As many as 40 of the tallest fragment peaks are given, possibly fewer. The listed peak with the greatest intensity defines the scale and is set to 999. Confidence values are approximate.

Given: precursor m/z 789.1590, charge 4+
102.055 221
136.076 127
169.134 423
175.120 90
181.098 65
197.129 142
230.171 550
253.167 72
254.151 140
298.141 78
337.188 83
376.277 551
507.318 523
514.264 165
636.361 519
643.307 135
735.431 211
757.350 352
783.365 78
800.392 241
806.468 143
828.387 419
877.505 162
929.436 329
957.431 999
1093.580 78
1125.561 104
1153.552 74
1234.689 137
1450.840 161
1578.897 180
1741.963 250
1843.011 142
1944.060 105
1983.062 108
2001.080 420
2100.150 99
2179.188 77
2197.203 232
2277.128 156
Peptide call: LREDENAEPVGTTYQK[TMT6plex]TDAAVEMK[TMT6plex]
Chance of being right: 99%
Modified residues: a TMT 6/10/11-plex tag on K16 and a TMT 6/10/11-plex tag on K24; Molecular formula: C129[13C]8H223N33[15N]2O47S; Calculated monoisotopic mass: 3152.6065 Da; Precursor mass error: +0.1 ppm; Matched intensity: 95%; Backbone bonds with an ion: 19 of 23; Source protein: Drebrin (DBN1, Q16643); Organism: Homo sapiens; Observed mass: 3152.607 Da
Ion assignments:
  102.055 E immonium
  136.076 Y immonium
  169.134 internal-PV-CO
  197.129 internal-PV
  230.171 intact tag
  253.167 b2-NH3
  254.151 internal-PVG
  298.141 internal-AEP
  376.277 y1
  507.318 y2
  514.264 b4
  636.361 y3
  643.307 b5
  735.431 y4
  757.350 b6
  800.392 a7
  806.468 y5
  828.387 b7
  877.505 y6
  929.436 a8
  957.431 b8
  1093.580 y8
  1125.561 a10
  1153.552 b10
  1450.840 y9
  1578.897 y10
  1741.963 y11
  1843.011 y12
  1944.060 y13
  1983.062 y14-H2O
  2001.080 y14
  2100.150 y15
  2179.188 y16-H2O
  2197.203 y16
  2277.128 b18

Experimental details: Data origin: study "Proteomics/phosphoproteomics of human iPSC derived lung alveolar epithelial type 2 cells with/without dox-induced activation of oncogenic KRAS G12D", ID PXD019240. The sample was taken from Homo sapiens. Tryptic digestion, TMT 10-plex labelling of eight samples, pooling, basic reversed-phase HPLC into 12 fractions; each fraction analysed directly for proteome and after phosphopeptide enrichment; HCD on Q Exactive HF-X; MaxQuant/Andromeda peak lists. Sample conditions: strain: iPSC line with NKX2-1 GFP and SFTPC tdTomato reporters; material: iPSC-derived alveolar epithelial type 2 cells; genotype: doxycycline-inducible KRAS G12D in AAVS1; extract: whole proteome; tmt mix: doxycycline vs vehicle. Proteins were subjected to digestion with trypsin. Acquisition was done on Q Exactive HF-X. Charge deconvolution was applied to those fragments whose charge was readable.